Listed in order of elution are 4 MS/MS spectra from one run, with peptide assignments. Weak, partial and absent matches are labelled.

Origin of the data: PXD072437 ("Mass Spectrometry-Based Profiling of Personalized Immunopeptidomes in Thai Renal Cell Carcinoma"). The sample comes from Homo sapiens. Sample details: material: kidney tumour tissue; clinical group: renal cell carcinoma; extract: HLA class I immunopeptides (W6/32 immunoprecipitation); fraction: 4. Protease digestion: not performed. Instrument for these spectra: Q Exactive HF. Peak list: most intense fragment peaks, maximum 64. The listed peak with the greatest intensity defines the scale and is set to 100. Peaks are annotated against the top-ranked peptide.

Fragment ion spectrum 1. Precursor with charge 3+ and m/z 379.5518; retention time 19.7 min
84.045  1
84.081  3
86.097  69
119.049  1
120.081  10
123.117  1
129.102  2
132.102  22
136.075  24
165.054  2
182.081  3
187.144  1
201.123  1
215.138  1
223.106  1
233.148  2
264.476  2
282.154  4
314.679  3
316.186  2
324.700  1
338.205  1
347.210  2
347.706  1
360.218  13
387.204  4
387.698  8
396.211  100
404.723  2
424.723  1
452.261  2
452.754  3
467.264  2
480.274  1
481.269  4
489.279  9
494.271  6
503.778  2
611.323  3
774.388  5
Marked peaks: 86.097: L/I immonium; 132.102: y1; 136.075: Y immonium; 215.138: y2-H2O; 223.106: a2; 233.148: y2; 282.154: b4++; 387.204: b6-H2O++; 387.698: b6-NH3++; 396.211: b6++; 452.754: b7++; 494.271: b8-H2O++; 774.388: b6-NH3
Best candidate: YSRRIDITL [90%]
Calculated mass: 1135.6350 Da
Precursor error: -1.2 ppm
Source protein: Galectin-3-binding protein (LGALS3BP, Q08380)
Residues whose order the peaks leave open: Y1-R4, I5-D6

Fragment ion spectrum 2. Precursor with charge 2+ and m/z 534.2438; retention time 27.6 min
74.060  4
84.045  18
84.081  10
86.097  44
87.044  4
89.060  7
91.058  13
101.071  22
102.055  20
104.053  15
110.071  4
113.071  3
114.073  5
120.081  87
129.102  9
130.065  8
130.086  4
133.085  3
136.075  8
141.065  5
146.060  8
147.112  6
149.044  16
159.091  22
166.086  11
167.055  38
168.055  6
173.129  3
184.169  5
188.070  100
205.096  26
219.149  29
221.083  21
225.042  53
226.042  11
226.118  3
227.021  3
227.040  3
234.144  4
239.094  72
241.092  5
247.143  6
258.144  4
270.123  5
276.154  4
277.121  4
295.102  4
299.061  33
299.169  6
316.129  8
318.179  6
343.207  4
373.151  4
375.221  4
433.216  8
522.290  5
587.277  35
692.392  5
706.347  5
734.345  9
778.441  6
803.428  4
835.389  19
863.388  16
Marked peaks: 84.045: E-H2O immonium; 102.055: E immonium; 120.081: F immonium; 159.091: W immonium; 205.096: y1; 316.129: y2-H2O; 343.207: b3; 587.277: b5; 706.347: a6; 734.345: b6; 835.389: a7; 863.388: b7
Best candidate: VSREDFEW [80%] / anything else [20%]

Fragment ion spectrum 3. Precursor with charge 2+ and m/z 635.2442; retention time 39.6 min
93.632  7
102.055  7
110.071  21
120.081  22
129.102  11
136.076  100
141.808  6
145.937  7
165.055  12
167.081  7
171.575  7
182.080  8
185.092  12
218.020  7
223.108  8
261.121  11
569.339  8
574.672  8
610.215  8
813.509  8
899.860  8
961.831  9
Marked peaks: none
Best candidate: no reliable match

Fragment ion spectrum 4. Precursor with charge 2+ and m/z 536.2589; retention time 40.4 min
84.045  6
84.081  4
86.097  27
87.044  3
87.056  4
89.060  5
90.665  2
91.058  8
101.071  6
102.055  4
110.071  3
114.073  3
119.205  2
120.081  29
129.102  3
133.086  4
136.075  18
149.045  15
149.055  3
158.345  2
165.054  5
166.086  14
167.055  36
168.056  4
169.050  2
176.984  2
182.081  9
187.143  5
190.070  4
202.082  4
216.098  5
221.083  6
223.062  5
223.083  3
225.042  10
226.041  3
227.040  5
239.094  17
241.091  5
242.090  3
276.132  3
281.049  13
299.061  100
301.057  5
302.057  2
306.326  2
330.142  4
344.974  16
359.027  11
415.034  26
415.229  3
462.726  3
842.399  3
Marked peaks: none
Best candidate: unassigned